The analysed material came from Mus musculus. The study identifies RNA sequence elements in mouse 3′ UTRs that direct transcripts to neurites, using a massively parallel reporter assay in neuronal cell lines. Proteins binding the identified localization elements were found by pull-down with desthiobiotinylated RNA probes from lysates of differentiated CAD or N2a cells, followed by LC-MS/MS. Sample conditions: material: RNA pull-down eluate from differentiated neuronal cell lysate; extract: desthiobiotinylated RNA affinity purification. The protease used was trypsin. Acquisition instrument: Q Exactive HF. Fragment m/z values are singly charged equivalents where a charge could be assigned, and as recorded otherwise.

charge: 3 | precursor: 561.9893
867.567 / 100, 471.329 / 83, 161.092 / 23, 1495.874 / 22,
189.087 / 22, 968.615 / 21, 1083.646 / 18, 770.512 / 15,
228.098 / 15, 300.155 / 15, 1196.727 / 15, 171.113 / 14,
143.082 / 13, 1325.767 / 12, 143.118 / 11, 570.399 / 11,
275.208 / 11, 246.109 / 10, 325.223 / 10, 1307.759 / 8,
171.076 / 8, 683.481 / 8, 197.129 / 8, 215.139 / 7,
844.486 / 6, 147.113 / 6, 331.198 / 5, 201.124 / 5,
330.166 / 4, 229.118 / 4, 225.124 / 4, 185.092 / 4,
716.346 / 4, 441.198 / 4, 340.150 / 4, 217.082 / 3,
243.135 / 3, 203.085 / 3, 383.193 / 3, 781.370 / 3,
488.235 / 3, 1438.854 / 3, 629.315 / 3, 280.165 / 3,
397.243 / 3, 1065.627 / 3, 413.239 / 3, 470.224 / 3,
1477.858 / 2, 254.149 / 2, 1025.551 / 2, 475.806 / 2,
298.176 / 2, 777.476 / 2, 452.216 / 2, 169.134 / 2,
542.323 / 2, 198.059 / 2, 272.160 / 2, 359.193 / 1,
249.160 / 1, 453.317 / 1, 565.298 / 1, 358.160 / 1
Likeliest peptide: STGLELDTPSLVPVKK
Conf.: 99%
Formula: C75H130N18O25
Monoisotopic mass: 1682.9455 Da
Protein: Serine/threonine-protein phosphatase 1 regulatory subunit 10 (Ppp1r10, Q80W00)
Species: Mus musculus
Order not shown by the fragments: S1-T2, P13-V14
Peak assignments:
m/z 147.113: y(1)+ +K
m/z 275.208: y(2)+ +K
m/z 471.329: y(4)+ +PV
m/z 570.399: y(5)+ +V
m/z 683.481: y(6)+ +L
m/z 770.512: y(7)+ +S
m/z 867.567: y(8)+ +P
m/z 968.615: y(9)+ +T
m/z 1083.646: y(10)+ +D
m/z 542.323: y(10)++
m/z 1196.727: y(11)+ +L
m/z 1325.767: y(12)+ +E
m/z 1438.854: y(13)+ +L
m/z 1495.874: y(14)+ +G
m/z 189.087: b(2)+ +ST
m/z 246.109: b(3)+ +G
m/z 359.193: b(4)+ +L
m/z 488.235: b(5)+ +E
m/z 716.346: b(7)+ +LD
m/z 453.317: y(4)-H2O+
m/z 475.806: y(9)-H2O++
m/z 1065.627: y(10)-H2O+
m/z 1307.759: y(12)-H2O+
m/z 1477.858: y(14)-H2O+
m/z 171.076: b(2)-H2O+
m/z 228.098: b(3)-H2O+
m/z 470.224: b(5)-H2O+
m/z 161.092: a(2)+
m/z 331.198: a(4)+
m/z 143.118: GL-CO internal
m/z 169.134: VP-CO internal
m/z 171.113: GL internal
m/z 185.092: PS internal
m/z 197.129: VP internal
m/z 201.124: SL internal
m/z 215.139: LE-CO internal
m/z 217.082: DT internal
m/z 225.124: LE-H2O internal
m/z 229.118: LD internal
m/z 243.135: LE internal
m/z 254.149: TGL-H2O internal
m/z 272.160: TGL internal
m/z 280.165: PSL-H2O internal
m/z 298.176: PSL internal
m/z 300.155: GLE internal
m/z 325.223: PVK internal
m/z 330.166: LDT internal
m/z 340.150: ELD-H2O internal
m/z 358.160: ELD internal
m/z 397.243: PSLV internal
m/z 413.239: GLEL internal